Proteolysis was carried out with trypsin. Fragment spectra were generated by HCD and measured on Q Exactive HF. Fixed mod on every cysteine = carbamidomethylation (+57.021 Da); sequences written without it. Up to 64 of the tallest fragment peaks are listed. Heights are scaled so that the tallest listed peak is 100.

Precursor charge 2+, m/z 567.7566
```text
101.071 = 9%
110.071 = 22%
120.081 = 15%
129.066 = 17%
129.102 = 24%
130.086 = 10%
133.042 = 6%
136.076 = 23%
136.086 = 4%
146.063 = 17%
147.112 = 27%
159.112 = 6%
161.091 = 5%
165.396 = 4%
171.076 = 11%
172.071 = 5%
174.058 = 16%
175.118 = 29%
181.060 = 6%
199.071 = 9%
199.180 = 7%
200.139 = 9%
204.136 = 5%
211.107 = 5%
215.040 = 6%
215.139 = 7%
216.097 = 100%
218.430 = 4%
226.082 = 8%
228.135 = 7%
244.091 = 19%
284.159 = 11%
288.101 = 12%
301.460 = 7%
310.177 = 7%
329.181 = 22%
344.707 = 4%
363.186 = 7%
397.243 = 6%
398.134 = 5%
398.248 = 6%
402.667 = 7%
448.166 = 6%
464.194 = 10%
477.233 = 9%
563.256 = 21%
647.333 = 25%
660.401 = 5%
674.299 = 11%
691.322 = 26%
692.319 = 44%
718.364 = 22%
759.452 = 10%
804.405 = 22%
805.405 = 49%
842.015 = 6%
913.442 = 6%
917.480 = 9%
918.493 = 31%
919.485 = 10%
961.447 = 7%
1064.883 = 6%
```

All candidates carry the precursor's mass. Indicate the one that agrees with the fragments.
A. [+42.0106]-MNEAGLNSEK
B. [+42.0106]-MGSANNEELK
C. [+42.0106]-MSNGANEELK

Option A, [+42.0106]-MNEAGLNSEK. Looking at matched b and y ions, we get 8 for A, 3 for B and 3 for C.

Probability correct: 0.99
Peak identities: {"y1": 147.11, "y6": 647.33, "y1-H2O": 129.10, "y7": 718.36, "a1": 146.06, "b1": 174.06, "b2": 288.10, "y1-NH3": 130.09, "y4": 477.23, "y3": 363.19, "y9": 961.45}
Probable second peptide in the scan: TNLLQVCER (2+), giving y1 175.12, b2 216.10, b3 329.18, y3 464.19, y4 563.26, y6 804.41, y7 917.48